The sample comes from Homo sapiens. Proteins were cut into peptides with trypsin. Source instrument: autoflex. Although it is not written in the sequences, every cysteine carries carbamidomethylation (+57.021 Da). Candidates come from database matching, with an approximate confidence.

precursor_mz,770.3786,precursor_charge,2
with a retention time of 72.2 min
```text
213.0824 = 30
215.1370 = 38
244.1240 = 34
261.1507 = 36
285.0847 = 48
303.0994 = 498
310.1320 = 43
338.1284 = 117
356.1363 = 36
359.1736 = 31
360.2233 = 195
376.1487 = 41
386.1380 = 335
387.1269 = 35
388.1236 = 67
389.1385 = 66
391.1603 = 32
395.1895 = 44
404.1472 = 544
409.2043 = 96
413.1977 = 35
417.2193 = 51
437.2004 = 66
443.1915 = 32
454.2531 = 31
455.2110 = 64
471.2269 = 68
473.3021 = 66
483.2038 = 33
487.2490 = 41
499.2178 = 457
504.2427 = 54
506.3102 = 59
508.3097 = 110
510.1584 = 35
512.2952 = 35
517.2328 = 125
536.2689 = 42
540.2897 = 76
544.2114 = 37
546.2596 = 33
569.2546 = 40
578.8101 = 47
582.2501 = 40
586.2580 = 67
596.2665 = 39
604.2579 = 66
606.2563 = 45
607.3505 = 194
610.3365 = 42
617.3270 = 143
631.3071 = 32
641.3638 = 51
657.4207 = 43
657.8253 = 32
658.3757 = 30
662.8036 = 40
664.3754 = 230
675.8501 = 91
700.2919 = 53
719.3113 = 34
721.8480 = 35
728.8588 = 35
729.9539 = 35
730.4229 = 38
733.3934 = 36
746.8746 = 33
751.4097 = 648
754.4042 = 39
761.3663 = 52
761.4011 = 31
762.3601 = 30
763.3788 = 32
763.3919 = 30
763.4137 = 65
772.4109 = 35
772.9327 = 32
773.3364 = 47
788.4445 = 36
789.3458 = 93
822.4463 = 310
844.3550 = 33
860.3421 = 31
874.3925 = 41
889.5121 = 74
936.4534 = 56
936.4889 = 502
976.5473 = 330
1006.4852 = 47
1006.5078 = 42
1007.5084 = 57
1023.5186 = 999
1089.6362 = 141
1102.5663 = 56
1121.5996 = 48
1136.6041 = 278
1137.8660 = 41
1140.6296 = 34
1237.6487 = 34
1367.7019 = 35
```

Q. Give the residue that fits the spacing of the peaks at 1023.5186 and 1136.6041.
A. Gap: 113.0855 | Match: leucine or isoleucine (L/I) | Residue mass: 113.0841

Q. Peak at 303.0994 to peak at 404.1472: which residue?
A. The distance between the peaks is 101.0478, which fits the residue mass of threonine (T), 101.0477.

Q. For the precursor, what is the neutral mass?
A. By the relation M = (m/z − 1.00728) × 2, M is 1538.743 Da.

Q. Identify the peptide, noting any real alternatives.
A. (ac)-METLSNASGTFAIR [0.99]

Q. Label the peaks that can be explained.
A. 215.14 (int. TL); 303.10 (b(2)); 376.15 (a(3)); 386.14 (b(3)-H2O); 404.15 (b(3)); 499.22 (b(4)-H2O); 506.31 (y(4)); 517.23 (b(4)); 586.26 (b(5)-H2O); 604.26 (b(5)); 607.35 (y(5)); 664.38 (y(6)); 700.29 (b(6)-H2O); 733.39 (y(7)-H2O); 751.41 (y(7)); 761.37 (p-H2O^2); 789.35 (b(7)); 822.45 (y(8)); 936.49 (y(9)); 1006.49 (y(10)-NH3); 1023.52 (y(10)); 1136.60 (y(11)); 1237.65 (y(12))

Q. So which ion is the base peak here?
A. It is y(10) at m/z 1023.5186: the last 10 residues (SNASGTFAIR), charge 1+.